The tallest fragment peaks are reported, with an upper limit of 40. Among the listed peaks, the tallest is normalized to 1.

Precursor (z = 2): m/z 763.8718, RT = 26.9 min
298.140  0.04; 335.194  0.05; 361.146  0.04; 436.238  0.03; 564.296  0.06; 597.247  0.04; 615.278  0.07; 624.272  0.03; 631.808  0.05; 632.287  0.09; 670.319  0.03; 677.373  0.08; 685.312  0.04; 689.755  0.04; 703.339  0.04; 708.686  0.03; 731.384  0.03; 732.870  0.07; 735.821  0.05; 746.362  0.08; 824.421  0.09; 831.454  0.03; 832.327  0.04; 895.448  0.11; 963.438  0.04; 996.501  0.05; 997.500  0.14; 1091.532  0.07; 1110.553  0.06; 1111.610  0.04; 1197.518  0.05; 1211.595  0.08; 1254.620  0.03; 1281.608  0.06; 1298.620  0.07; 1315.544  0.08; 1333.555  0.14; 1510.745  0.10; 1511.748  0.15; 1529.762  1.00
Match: EVSTNTAM[+15.9949]IQTSKT, probability 0.99
Modifications: oxidation on M8; Precursor error: -0.2 ppm; Organism: Homo sapiens; Residues whose order the peaks leave open: E1-V2, S12-T14
Peak labels:
298.14,b3-H2O
335.19,y3
436.24,y4
564.30,y5
632.29,b6
677.37,y6
685.31,b7-H2O
703.34,b7
824.42,y7
831.45,y8-CH4SO
895.45,y8
963.44,b9
996.50,y9
1110.55,y10
1211.60,y11
1281.61,y12-NH3
1298.62,y12

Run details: Origin (species): Homo sapiens. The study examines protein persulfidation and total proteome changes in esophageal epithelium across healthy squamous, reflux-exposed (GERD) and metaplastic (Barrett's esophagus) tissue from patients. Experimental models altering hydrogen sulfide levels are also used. The sample: material: esophageal biopsy. The enzyme used for digestion was trypsin. MS used: timsTOF Pro 2.